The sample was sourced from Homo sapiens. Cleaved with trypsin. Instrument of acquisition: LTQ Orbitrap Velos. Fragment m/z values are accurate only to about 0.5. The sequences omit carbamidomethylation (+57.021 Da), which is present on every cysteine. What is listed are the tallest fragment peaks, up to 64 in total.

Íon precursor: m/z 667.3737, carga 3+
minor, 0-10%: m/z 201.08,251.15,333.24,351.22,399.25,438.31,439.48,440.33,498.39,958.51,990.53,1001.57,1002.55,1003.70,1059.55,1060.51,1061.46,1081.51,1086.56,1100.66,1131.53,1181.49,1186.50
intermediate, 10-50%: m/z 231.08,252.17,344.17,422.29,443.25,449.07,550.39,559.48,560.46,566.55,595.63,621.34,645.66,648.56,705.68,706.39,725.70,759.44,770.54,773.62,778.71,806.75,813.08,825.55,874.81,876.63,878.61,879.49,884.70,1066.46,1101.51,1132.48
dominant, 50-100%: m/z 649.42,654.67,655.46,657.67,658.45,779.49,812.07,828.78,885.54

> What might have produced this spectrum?
* TEIVFTGEK(+4.03)EQLAQAVAR(+6.02) (0.99)

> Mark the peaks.
885.54 y16^2; 779.49 y14^2; 655.46 y12^2; 828.78 y15^2; 705.68 y13^2; 621.34 y6; 550.39 y5; 825.55 b15^2; 874.81 b16^2; 725.70 b13^2; 344.17 b3; 876.63 y16-18^2; 422.29 y4; 443.25 b4; 231.08 b2; 252.17 y2; 351.22 y3; 333.24 y3-18

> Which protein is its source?
Vigilin (HDLBP, Q00341), residues 266 to 283.

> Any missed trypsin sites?
It has none.

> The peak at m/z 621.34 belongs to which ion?
m/z 621.34, ion y6, the last 6 residues (AQAVAR), charge 1+.

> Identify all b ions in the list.
b2, b3, b4, b13, b15 and b16.